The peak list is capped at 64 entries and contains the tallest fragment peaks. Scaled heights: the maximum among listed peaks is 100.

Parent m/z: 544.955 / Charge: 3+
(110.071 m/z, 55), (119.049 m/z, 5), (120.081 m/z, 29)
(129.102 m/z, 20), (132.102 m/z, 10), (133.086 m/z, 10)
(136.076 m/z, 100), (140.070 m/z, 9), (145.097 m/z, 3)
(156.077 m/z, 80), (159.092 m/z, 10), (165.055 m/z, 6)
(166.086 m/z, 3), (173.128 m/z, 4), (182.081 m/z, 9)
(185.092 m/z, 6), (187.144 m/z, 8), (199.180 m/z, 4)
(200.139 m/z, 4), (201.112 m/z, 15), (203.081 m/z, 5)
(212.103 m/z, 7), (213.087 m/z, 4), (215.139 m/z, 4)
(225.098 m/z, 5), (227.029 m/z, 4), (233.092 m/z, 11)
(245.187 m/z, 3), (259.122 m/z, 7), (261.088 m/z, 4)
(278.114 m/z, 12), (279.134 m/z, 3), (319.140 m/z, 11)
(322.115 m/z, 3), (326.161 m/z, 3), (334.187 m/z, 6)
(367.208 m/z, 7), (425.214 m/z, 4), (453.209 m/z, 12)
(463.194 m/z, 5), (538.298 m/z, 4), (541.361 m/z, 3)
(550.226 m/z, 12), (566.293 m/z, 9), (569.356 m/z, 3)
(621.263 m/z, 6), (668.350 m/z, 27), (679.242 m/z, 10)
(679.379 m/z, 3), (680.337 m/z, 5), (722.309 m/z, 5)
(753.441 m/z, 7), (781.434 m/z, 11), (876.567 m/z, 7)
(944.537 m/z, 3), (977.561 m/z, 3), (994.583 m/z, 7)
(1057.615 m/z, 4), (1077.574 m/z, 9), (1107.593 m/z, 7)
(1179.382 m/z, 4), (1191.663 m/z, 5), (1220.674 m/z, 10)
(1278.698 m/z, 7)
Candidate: QTIWRLITASGSYH (probable)
Mods: none
Theoretical neutral mass: 1631.8420 Da
Residues the ladder does not order: Q1-I7, G11-S12
Fragment assignments:
110.071 → immonium H
136.076 → immonium Y
156.077 → y1
159.092 → immonium W
187.144 → int TI-CO
212.103 → b2-H2O
213.087 → b2-NH3
215.139 → int TI
319.140 → y2
334.187 → b5-H2O 2+
463.194 → y4
550.226 → y5
569.356 → int IWRL
621.263 → y6
668.350 → b5-NH3
722.309 → y7
781.434 → b6-NH3
994.583 → b8-H2O

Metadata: The sample was sourced from Homo sapiens. Experimental condition: material: lung tumor tissue; clinical group: non-small cell lung carcinoma; extract: MHC class I immunoprecipitation (W6/32), eluted peptides. Protease digestion: not performed. Spectra were acquired on orbitrap.